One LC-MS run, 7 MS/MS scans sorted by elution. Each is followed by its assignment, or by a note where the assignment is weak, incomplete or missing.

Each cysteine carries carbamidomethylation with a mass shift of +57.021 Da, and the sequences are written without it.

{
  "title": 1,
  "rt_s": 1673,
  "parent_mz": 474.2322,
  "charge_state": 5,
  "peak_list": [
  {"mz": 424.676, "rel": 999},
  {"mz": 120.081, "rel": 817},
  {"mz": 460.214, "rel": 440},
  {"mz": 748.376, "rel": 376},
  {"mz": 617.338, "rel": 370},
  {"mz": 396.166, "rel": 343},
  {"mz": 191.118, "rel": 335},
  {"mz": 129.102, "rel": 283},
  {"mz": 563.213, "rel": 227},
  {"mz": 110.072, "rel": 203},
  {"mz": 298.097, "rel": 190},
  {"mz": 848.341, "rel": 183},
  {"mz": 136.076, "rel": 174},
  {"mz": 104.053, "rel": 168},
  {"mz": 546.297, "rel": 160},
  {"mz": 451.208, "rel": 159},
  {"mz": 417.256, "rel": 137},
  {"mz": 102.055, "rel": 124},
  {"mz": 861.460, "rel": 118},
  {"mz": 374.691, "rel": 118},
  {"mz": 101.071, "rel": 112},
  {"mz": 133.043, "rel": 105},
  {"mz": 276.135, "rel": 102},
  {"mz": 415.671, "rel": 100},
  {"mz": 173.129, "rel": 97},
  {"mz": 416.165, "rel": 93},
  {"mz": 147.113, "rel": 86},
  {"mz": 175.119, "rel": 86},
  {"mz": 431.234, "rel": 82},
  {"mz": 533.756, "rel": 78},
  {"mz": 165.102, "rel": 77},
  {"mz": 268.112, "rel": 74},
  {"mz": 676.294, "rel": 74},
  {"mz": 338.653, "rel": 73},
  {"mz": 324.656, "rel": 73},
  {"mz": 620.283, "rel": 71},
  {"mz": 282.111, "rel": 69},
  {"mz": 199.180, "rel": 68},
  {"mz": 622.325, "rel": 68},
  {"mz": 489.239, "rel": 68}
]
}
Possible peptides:
1. AFQYHSKEQQCVIMAENRK	0.90
Neutral mass: 2366.125 Da
Peak assignments: 101.071 = imm. Q; 102.055 = imm. E; 104.053 = imm. M; 110.072 = imm. H; 120.081 = imm. F; 129.102 = y1-H2O; 133.043 = imm. C(cam); 136.076 = imm. Y; 147.113 = y1; 191.118 = a2; 276.135 = int(FQ); 374.691 = y6++; 417.256 = y3; 431.234 = y7++; 546.297 = y4; 617.338 = y5; 748.376 = y6; 861.460 = y7

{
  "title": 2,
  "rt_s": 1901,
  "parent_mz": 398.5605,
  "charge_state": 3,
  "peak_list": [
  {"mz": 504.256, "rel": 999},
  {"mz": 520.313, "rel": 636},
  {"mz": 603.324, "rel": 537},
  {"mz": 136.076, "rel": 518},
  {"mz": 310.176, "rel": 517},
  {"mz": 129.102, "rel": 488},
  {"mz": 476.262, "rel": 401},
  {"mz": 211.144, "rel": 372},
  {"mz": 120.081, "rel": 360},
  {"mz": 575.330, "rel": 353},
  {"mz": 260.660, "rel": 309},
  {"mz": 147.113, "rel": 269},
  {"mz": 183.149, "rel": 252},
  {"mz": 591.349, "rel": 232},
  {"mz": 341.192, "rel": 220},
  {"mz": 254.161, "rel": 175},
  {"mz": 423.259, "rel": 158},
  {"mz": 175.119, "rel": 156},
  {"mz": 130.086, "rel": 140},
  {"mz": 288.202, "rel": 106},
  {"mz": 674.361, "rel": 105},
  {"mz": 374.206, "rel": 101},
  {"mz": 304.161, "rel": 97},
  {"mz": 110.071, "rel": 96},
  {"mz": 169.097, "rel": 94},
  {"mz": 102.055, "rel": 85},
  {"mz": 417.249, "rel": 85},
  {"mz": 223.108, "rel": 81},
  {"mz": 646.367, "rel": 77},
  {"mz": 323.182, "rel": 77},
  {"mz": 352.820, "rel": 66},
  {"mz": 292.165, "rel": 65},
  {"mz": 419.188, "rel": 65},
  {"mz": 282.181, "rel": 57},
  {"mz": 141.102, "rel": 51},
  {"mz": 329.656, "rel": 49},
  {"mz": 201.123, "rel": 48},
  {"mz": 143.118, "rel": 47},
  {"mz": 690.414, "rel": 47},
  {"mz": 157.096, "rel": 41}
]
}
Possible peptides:
1. RPSYVAPLYK	0.99
Organism: Homo sapiens
Neutral mass: 1192.660 Da
Peak assignments: 129.102 = y1-H2O; 130.086 = y1-NH3; 136.076 = imm. Y; 141.102 = int(AP-CO); 147.113 = y1; 169.097 = int(AP); 183.149 = int(PL-CO); 211.144 = int(PL); 254.161 = b2; 260.660 = y4++; 282.181 = int(APL); 292.165 = y2-H2O; 310.176 = y2; 323.182 = b3-H2O; 341.192 = b3; 374.206 = int(PLY); 423.259 = y3; 476.262 = a4; 504.256 = b4; 520.313 = y4; 575.330 = a5; 591.349 = y5; 603.324 = b5; 646.367 = a6; 674.361 = b6; 690.414 = y6

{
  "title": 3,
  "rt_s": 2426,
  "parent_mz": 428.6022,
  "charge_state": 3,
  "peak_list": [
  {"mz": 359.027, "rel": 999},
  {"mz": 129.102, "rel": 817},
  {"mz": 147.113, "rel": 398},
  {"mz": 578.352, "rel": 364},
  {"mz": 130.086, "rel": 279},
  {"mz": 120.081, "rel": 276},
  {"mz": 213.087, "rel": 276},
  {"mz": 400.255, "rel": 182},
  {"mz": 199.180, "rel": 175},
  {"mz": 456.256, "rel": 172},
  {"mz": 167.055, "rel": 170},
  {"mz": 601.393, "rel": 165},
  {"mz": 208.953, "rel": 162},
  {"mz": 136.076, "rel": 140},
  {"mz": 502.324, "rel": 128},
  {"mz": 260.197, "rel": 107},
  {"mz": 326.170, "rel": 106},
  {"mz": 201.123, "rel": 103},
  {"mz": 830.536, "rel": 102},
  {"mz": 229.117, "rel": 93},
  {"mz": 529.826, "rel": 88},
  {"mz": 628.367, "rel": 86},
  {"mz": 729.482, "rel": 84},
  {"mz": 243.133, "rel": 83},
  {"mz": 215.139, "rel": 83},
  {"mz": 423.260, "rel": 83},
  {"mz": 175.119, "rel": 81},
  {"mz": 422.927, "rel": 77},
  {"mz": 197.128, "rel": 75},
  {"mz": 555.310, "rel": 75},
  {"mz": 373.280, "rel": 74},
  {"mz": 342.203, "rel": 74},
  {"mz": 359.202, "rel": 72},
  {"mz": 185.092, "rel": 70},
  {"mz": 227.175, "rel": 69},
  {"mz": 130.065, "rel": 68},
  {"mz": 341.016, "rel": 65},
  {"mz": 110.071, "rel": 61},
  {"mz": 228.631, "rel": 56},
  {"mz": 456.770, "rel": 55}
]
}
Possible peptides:
1. KPDITKVELLK	0.99
Organism: Homo sapiens
Neutral mass: 1282.785 Da
Peak assignments: 129.102 = y1-H2O; 130.086 = y1-NH3; 147.113 = y1; 260.197 = y2; 326.170 = int(PDI); 342.203 = b6++; 373.280 = y3; 422.927 = p-NH3+++; 423.260 = p-NH3+++ M+1; 456.256 = b8++; 502.324 = y4; 529.826 = y9++; 555.310 = b5; 578.352 = y10++; 601.393 = y5; 729.482 = y6; 830.536 = y7

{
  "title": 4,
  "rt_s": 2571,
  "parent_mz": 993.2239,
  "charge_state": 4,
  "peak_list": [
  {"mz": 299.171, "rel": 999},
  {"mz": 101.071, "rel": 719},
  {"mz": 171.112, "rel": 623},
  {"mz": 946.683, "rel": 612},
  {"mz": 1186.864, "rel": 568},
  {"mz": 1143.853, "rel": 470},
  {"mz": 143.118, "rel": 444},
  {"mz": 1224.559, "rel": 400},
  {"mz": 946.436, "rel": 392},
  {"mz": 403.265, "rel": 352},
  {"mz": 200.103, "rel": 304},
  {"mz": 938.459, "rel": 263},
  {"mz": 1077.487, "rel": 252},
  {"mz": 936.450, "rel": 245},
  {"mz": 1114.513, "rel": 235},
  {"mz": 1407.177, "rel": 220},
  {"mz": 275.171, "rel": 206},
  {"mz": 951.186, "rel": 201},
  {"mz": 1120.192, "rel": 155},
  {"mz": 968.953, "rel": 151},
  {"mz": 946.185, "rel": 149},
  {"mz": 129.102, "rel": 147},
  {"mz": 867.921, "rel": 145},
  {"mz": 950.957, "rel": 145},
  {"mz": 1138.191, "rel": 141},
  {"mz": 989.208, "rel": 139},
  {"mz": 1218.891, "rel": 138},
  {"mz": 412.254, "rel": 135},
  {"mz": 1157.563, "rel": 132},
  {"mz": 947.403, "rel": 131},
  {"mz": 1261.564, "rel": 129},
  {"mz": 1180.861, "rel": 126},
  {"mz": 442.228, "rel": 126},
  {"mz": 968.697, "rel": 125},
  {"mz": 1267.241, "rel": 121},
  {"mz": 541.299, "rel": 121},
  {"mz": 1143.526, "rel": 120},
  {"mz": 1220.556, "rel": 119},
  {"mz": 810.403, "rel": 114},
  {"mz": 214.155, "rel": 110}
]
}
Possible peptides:
1. VAQLEAQCQEPCKDTVQIHDITGKDCQDIAN(deam)KGAK	0.80
2. VAQLEAQCQEPCKDTVQIHDITGKDCQ(deam)DIANKGAK	0.10
Same sequence; the site is what is uncertain.
Organism: Homo sapiens
Neutral mass: 3968.866 Da
Peak assignments for the first candidate: 101.071 = imm. Q; 129.102 = y1-H2O; 143.118 = a2; 171.112 = b2; 200.103 = int(AQ); 275.171 = y3; 299.171 = b3; 403.265 = y4; 412.254 = b4; 442.228 = int(AQLE); 541.299 = b5; 810.403 = y15++; 867.921 = y16++; 936.450 = y17++; 938.459 = y25+++; 1077.487 = y28+++; 1120.192 = y29+++; 1143.853 = y30+++; 1186.864 = y31+++; 1220.556 = y11; 1224.559 = y32+++; 1267.241 = y33+++; 1407.177 = y25++

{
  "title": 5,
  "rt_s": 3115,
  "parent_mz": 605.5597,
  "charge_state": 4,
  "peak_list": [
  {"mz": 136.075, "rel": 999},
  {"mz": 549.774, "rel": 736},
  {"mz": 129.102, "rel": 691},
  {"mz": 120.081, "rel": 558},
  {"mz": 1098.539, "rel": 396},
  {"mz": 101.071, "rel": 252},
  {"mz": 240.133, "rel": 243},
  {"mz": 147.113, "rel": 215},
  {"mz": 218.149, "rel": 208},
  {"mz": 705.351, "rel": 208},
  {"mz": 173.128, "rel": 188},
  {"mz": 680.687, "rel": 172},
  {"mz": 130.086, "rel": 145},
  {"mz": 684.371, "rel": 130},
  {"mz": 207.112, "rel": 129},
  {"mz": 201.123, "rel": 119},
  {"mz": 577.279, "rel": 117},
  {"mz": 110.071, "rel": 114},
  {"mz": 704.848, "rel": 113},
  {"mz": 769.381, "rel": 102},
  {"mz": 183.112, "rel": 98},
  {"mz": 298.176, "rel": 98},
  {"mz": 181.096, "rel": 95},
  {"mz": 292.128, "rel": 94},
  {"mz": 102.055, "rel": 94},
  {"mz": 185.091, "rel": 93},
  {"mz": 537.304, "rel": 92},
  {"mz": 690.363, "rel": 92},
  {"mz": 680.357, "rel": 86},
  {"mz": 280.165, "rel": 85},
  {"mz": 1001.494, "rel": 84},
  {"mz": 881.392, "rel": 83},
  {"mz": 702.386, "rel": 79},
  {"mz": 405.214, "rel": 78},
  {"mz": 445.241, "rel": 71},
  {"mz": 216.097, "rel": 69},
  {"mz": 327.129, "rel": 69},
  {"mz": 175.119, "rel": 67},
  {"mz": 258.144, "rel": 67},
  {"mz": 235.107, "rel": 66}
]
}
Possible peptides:
1. EKPSIFYQQSLPSSHLTEEAK	0.90
Organism: Homo sapiens
Neutral mass: 2418.210 Da
Peak assignments: 101.071 = imm. Q; 102.055 = a1; 110.071 = imm. H; 120.081 = imm. F; 129.102 = y1-H2O; 130.086 = y1-NH3; 136.075 = imm. Y; 147.113 = y1; 185.091 = int(PS); 201.123 = y2-NH3; 216.097 = int(QS); 218.149 = y2; 240.133 = b2-H2O; 258.144 = b2; 280.165 = int(PSI-H2O); 292.128 = int(YQ); 298.176 = int(PSI); 405.214 = y7-H2O++; 445.241 = int(PSIF); 537.304 = b5-H2O; 549.774 = y10++; 577.279 = y5; 684.371 = b6-H2O; 690.363 = y6; 702.386 = b6; 704.848 = y13-H2O++; 705.351 = y13-NH3++; 769.381 = y14-NH3++; 1001.494 = y9; 1098.539 = y10

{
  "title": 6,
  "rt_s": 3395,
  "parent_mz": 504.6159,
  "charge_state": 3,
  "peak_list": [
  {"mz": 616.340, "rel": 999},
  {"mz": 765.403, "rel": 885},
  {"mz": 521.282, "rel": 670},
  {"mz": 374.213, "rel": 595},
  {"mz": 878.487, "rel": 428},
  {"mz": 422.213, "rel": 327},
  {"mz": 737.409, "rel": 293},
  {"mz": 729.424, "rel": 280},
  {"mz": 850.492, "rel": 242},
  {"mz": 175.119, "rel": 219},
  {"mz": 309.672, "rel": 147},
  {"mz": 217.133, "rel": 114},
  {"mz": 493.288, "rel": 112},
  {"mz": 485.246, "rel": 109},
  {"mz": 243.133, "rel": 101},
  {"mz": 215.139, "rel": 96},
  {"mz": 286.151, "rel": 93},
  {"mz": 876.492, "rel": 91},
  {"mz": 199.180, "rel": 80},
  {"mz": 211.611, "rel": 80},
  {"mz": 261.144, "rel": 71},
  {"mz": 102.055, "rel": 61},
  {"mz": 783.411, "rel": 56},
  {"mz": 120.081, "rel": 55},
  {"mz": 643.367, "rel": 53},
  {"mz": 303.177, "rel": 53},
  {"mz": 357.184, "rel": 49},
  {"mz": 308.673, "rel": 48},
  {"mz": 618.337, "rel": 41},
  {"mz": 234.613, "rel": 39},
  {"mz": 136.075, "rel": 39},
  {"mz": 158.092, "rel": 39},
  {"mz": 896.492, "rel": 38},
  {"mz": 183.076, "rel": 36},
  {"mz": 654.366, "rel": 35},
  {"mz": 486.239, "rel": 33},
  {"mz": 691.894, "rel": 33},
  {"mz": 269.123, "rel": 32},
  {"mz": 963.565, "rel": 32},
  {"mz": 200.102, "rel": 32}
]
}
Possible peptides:
1. EPGRVPFLLEAQR	0.99
Organism: Homo sapiens
Neutral mass: 1510.826 Da
Peak assignments: 102.055 = a1; 120.081 = imm. F; 158.092 = y1-NH3; 175.119 = y1; 200.102 = int(AQ); 211.611 = b4-H2O++; 215.139 = int(LE-CO); 243.133 = int(LE); 261.144 = b5-H2O++; 286.151 = y2-NH3; 303.177 = y2; 308.673 = y5++; 309.672 = b6-H2O++; 357.184 = y3-NH3; 374.213 = y3; 422.213 = b4-H2O; 485.246 = y4-H2O; 521.282 = b5-H2O; 616.340 = y5; 618.337 = b6-H2O; 643.367 = y11++; 654.366 = int(PGRVPF); 691.894 = y12++; 729.424 = y6; 765.403 = b7-H2O; 783.411 = b7; 876.492 = y7; 878.487 = b8-H2O; 896.492 = b8

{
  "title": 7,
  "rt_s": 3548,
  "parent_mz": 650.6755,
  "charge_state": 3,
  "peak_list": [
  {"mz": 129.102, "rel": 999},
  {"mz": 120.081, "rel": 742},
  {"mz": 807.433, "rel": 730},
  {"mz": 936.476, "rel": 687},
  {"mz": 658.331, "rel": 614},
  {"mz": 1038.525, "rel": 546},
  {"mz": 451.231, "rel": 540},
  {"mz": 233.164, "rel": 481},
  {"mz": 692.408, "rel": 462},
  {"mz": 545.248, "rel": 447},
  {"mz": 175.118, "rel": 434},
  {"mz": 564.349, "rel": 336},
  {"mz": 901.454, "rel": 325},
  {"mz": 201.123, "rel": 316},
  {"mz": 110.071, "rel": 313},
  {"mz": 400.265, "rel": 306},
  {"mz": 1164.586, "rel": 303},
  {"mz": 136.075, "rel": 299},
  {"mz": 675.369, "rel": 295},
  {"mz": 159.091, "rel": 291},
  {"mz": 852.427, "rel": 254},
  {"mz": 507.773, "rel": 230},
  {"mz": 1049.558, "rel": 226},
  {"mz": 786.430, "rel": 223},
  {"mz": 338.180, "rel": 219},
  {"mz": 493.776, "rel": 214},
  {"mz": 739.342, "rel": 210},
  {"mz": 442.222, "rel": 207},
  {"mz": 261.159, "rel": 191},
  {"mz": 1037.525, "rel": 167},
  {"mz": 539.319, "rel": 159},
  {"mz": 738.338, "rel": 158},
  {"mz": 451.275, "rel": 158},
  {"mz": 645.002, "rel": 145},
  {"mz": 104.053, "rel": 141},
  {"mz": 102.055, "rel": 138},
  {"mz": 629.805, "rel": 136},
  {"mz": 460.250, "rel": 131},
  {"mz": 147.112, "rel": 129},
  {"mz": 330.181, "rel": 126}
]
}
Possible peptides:
1. MRQELKDIEDQILYR	0.99
Organism: Homo sapiens
Neutral mass: 1949.005 Da
Peak assignments: 102.055 = imm. E; 104.053 = imm. M; 136.075 = imm. Y; 175.118 = y1; 338.180 = y2; 442.222 = b7-H2O++; 451.231 = b7++; 507.773 = b8++; 545.248 = b4; 564.349 = y4; 629.805 = b10++; 645.002 = p-NH3+++; 658.331 = b5; 692.408 = y5; 786.430 = b6; 807.433 = y6; 901.454 = b7; 936.476 = y7; 1049.558 = y8; 1164.586 = y9

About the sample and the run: This one is from Homo sapiens. Sample details: material: ejaculated spermatozoa. The proteins were cleaved with trypsin. The peptide ions were fragmented by HCD.